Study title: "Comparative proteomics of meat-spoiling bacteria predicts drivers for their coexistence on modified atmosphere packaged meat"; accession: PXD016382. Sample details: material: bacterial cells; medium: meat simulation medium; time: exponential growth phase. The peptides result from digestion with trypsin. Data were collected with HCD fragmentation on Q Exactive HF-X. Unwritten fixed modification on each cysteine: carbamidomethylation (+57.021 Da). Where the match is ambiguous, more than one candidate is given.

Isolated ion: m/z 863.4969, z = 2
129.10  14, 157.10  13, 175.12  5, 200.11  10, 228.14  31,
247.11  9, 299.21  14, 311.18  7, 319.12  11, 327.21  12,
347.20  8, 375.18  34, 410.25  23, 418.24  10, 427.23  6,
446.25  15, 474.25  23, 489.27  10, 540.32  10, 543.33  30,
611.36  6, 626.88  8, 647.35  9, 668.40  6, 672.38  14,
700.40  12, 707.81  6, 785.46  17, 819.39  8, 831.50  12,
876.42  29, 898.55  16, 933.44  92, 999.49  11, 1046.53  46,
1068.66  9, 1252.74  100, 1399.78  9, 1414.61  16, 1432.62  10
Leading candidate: VGAVM[Oxidation]PSGLIIEPSALR [very high, 99%]
Share of listed intensity explained: 58%
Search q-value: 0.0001
Precursor neutral mass: 1724.979 Da
Residues the ladder does not order: V1-G2, P6-S7, G8-L9, P13-L16
Fragment annotation: 129.10 (a2) | 157.10 (b2) | 175.12 (y1) | 228.14 (b3) | 247.11 (int(VM[Oxidation])) | 299.21 (a4) | 327.21 (b4) | 375.18 (int(GAVM[Oxidation])) | 410.25 (b5-CH4SO) | 446.25 (a5) | 474.25 (b5) | 543.33 (y5) | 626.88 (y12 2+) | 668.40 (y13-CH4SO 2+) | 672.38 (y6) | 700.40 (y13 2+) | 785.46 (y7) | 831.50 (parent-CH4SO 2+) | 898.55 (y8) | 1068.66 (y10) | 1252.74 (y12) | 1399.78 (y13)